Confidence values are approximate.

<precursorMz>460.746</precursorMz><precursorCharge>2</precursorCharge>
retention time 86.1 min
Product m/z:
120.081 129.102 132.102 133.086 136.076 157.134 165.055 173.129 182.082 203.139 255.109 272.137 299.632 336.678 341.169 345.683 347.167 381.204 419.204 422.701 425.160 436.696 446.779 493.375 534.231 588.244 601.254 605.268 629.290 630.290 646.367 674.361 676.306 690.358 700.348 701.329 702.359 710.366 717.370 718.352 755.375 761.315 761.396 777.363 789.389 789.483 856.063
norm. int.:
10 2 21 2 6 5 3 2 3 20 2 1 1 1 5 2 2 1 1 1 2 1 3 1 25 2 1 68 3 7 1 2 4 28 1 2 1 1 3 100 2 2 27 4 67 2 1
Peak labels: 120.081 F immonium | 132.102 y1 | 203.139 y2 | 255.109 b2-17 | 272.137 b2 | 419.204 b3 | 534.231 b4 | 588.244 b5-17 | 605.268 b5 | 690.358 a6 | 700.348 b6-18 | 701.329 b6-17 | 718.352 b6 | 761.396 a7 | 789.389 b7
Possible peptides:
#1 DRFDALAL (confident)
Modifications: none
Bond coverage: 6 of 7
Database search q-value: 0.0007
Organism: Homo sapiens
Measured neutral mass: 919.477 Da

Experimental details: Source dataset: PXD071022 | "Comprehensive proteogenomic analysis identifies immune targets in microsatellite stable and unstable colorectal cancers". Species sampled: Homo sapiens. Experimental condition: material: primary tumor tissue (colon); clinical group: colorectal adenocarcinoma; extract: HLA class I peptides (W6/32 immunoprecipitation). Sample preparation did not include digestion with a protease. Analysis was carried out on Orbitrap Ascend.